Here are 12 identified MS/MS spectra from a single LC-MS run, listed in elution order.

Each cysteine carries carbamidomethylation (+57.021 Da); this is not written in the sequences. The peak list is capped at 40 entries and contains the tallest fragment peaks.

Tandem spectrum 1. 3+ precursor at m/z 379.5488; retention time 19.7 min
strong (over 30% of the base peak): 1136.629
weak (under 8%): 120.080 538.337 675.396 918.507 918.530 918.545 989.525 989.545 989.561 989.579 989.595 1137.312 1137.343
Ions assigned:
y4: 538.337
y5 +H: 675.396
y7 +DK: 918.530
y8 +A: 989.561
precursor: 1136.629
F immonium: 120.080
Putative IDs:
1) FADKHHLLR - fairly confident

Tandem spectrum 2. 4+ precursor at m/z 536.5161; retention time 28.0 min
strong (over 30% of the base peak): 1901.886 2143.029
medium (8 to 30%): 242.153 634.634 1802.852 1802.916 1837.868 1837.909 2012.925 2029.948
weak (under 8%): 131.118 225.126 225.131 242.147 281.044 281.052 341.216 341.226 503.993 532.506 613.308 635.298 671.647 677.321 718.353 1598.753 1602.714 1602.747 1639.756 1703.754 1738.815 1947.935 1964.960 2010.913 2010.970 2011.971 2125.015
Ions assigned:
y12: 1602.714
y13 +T: 1703.754
y15 +VV: 1901.886
y15+++: 634.634
y16 +Q: 2029.948
y16+++: 677.321
b2 +LQ: 242.147
b3 +V: 341.216
y13-CH4SO: 1639.756
y14-CH4SO: 1738.815
y16-NH3: 2012.925
precursor: 2143.029
Putative IDs:
1) LQVVTPPRM[Oxidation]EEEEREER - fairly confident

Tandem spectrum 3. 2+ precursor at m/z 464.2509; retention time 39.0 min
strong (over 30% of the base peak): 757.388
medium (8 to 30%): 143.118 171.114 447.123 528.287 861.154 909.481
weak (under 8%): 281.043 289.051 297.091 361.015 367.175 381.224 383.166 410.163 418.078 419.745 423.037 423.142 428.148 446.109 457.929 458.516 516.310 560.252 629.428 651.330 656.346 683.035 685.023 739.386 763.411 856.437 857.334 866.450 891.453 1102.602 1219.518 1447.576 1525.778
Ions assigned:
y4: 528.287
y5 +Q: 656.346
y6 +T: 757.388
b2 +AV: 171.114
y6-H2O: 739.386
a2: 143.118
Putative IDs:
1) AVTQFFSK - fairly confident

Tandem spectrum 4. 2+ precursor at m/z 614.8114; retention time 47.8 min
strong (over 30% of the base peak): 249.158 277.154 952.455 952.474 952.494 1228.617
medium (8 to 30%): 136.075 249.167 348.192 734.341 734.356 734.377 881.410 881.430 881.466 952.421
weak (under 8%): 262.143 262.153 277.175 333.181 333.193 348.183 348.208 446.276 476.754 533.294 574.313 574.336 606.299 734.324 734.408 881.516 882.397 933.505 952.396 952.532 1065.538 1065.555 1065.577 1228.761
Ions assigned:
y2 +SR: 262.153
y3 +A: 333.193
y4 +I: 446.276
y5 +Q: 574.336
y6 +C: 734.356
y7 +F: 881.430
y8 +A: 952.474
y9 +L: 1065.555
b2 +YL: 277.154
b3 +A: 348.192
a2: 249.158
precursor-NH3++: 606.299
precursor: 1228.617
Y immonium: 136.075
Putative IDs:
1) YLAFCQIASR - confident

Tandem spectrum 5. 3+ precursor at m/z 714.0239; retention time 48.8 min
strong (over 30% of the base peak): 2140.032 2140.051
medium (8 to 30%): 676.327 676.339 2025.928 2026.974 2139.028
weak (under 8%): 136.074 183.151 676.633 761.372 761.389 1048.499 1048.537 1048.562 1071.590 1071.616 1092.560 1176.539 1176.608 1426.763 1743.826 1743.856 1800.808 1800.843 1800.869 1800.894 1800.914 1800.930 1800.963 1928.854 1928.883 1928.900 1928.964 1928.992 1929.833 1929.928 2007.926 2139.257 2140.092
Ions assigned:
y6: 761.372
y9 +SSL: 1048.537
y10 +Q: 1176.608
y15: 1743.856
y16 +G: 1800.869
y17 +E: 1929.928
y18 +P: 2026.974
y18+++: 676.327
a2: 183.151
precursor: 2140.051
Y immonium: 136.074
Putative IDs:
1) LPEGSAFYVQSSLEAEREK - fairly confident

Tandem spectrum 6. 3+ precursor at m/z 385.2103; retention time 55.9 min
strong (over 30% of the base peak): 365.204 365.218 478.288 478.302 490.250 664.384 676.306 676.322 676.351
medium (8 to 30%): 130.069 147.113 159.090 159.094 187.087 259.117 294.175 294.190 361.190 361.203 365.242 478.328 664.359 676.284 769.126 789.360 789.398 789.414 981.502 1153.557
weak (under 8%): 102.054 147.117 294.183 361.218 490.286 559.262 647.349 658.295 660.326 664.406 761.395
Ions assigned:
y1 +K: 147.113
y2 +F: 294.183
y3 +A: 365.218
y4 +I: 478.302
y5 +W: 664.384
b3 +RGF: 361.203
b4 +E: 490.250
b5 +W: 676.322
b6 +I: 789.398
y5-NH3: 647.349
E immonium: 102.054
W immonium: 159.090
Putative IDs:
1) RGFEWIAFK - confident

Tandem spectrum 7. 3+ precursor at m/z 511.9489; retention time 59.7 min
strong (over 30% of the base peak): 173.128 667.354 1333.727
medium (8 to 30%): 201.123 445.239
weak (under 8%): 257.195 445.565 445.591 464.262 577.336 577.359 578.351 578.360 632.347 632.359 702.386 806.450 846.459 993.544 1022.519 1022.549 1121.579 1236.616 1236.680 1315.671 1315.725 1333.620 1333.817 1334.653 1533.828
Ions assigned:
y5: 632.347
y7 +TL: 846.459
y8 +F: 993.544
y10 +DK: 1236.680
y11 +P: 1333.727
y11++: 667.354
b2 +TV: 201.123
y11-H2O: 1315.725
a2: 173.128
precursor: 1533.828
internal PDKFTL: 702.386
Putative IDs:
1) TVPDKFTLGELWK - fairly confident

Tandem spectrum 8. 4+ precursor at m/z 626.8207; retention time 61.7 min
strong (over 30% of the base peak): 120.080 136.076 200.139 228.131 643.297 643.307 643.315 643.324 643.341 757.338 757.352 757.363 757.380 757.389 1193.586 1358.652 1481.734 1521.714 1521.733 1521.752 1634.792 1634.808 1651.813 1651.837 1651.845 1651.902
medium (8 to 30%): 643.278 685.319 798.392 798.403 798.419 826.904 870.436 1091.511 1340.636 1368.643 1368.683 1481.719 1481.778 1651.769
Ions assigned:
y6: 643.315
y7 +N: 757.363
y8 +L: 870.436
y13: 1481.734
b6: 685.319
b7 +I: 798.419
b13: 1358.652
b14 +Y: 1521.733
b15 +I: 1634.808
b12-H2O: 1193.586
F immonium: 120.080
Y immonium: 136.076
Putative IDs:
1) IGDVYHIPAGSTFYILNPGEGQR - fairly confident

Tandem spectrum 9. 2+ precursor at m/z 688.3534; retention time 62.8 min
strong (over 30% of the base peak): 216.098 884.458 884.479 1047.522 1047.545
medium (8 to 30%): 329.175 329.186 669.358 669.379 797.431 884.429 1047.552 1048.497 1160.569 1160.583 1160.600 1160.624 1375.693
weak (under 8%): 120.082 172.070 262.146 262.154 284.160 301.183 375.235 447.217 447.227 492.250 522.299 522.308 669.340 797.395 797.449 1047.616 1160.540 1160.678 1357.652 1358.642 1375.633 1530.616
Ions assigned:
y2 +SR: 262.154
y3 +L: 375.235
y4 +F: 522.299
y5 +F: 669.379
y6 +Q: 797.431
y7 +S: 884.458
y8 +Y: 1047.522
y9 +I: 1160.600
b2 +TN: 216.098
b3 +I: 329.186
b4 +Y: 492.250
a3: 301.183
precursor: 1375.693
F immonium: 120.082
Putative IDs:
1) TNIYSQFFLSR - confident

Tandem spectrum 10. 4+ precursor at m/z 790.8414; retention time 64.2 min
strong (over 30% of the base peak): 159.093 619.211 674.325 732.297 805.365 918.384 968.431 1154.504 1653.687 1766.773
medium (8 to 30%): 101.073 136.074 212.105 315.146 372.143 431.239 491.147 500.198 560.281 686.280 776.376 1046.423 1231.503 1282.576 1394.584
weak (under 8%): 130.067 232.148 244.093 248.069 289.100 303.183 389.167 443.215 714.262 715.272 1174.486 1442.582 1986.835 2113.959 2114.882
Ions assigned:
y3 +AGR: 303.183
y4 +Q: 431.239
y5 +E: 560.281
y6 +N: 674.325
y7 +M: 805.365
y8 +Y: 968.431
y9 +W: 1154.504
y10 +Q: 1282.576
y11 +C: 1442.582
y13 +PN: 1653.687
y14 +L: 1766.773
y16 +GY: 1986.835
y17 +Q: 2114.882
b2 +SC: 248.069
b4 +QD: 491.147
b5 +Q: 619.211
b6 +I: 732.297
b7 +W: 918.384
b8 +Q: 1046.423
b9 +Q: 1174.486
b10 +G: 1231.503
b11 +Y: 1394.584
b6-NH3: 715.272
internal PN: 212.105
internal QD: 244.093
internal WQ: 315.146
Y immonium: 136.074
W immonium: 159.093
Putative IDs:
1) SCQDQIWQQGYLPNCQWYMNEQAGR - confident

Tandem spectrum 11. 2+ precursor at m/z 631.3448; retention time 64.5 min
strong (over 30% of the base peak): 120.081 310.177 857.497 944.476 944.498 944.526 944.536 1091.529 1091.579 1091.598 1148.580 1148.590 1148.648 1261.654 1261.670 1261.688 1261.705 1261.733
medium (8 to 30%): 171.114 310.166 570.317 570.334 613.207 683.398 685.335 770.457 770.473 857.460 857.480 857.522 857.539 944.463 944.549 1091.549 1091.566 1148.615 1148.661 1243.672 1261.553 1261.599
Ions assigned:
y2 +YK: 310.177
y4 +LF: 570.334
y6 +SL: 770.457
y7 +S: 857.480
y8 +S: 944.498
y9 +F: 1091.579
y10 +G: 1148.590
b2 +LG: 171.114
precursor: 1261.688
F immonium: 120.081
Putative IDs:
1) LGFSSSLLFYK - confident

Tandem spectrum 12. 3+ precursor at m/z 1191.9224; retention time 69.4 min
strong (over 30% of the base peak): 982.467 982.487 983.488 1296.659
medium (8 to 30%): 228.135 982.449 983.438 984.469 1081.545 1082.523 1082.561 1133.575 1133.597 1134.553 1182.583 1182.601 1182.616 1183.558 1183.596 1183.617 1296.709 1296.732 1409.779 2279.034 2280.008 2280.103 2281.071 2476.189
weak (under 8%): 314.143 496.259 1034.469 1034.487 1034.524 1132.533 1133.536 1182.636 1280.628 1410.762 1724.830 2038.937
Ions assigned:
y4: 496.259
y8: 982.487
y9 +V: 1081.545
y10 +T: 1182.601
b2 +VQ: 228.135
b10: 1034.487
b11 +V: 1133.575
b12 +F: 1280.628
b21: 2279.034
b24++ +LTV: 1296.659
b18-NH3++: 982.449
b23-NH3: 2476.189
Putative IDs:
1) VQVVNHNGDAVFDDNVEQGQLLTVPQNFAFMK - fairly confident

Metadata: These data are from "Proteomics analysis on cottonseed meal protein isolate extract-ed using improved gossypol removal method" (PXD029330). Organism: Gossypium hirsutum. Sample conditions: material: cottonseed meal protein isolate; treatment: gossypol removal (phosphoric acid in ethanol). The peptides come from proteins digested with trypsin. Spectrometer: TripleTOF 6600.